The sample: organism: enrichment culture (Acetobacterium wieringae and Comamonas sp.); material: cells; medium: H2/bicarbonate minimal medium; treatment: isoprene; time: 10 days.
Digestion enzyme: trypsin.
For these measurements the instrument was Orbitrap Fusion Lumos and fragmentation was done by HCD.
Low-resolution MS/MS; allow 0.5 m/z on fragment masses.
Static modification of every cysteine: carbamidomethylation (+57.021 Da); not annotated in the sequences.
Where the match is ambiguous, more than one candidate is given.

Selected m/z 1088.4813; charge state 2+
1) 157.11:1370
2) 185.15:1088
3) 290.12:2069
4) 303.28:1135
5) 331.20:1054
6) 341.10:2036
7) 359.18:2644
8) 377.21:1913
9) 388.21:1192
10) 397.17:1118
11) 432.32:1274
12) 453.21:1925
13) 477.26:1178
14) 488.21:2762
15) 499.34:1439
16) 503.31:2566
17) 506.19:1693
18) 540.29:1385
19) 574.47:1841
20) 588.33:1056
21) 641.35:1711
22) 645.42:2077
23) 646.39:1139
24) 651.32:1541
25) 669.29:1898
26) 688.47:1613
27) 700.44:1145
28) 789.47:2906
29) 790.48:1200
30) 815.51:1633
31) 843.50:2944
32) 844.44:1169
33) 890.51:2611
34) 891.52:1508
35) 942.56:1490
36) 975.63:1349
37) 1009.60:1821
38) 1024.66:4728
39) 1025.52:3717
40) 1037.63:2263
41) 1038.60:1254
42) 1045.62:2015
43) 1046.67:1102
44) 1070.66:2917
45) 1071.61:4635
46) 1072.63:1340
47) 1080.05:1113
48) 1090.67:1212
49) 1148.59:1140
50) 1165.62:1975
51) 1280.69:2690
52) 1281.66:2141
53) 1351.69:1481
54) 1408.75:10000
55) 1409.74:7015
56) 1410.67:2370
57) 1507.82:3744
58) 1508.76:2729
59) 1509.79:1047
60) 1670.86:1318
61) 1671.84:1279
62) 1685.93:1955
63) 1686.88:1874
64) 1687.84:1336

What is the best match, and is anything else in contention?
ESCEYVGADQFTTNAAEGVK (99%)

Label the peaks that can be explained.
303.28 y3 | 359.18 b3-H2O | 377.21 b3 | 432.32 y4 | 488.21 b4-H2O | 503.31 y5 | 506.19 b4 | 574.47 y6 | 651.32 b5-H2O | 669.29 b5 | 688.47 y7 | 789.47 y8 | 790.48 y8 M+1 | 890.51 y9 | 891.52 y9 M+1 | 1037.63 y10 | 1038.60 y10 M+1 | 1148.59 y11-NH3 | 1165.62 y11 | 1280.69 y12 | 1281.66 y12 M+1 | 1351.69 y13 | 1408.75 y14 | 1409.74 y14 M+1 | 1507.82 y15 | 1508.76 y15 M+1 | 1670.86 y16 | 1671.84 y16 M+1

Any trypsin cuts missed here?
Count: 0.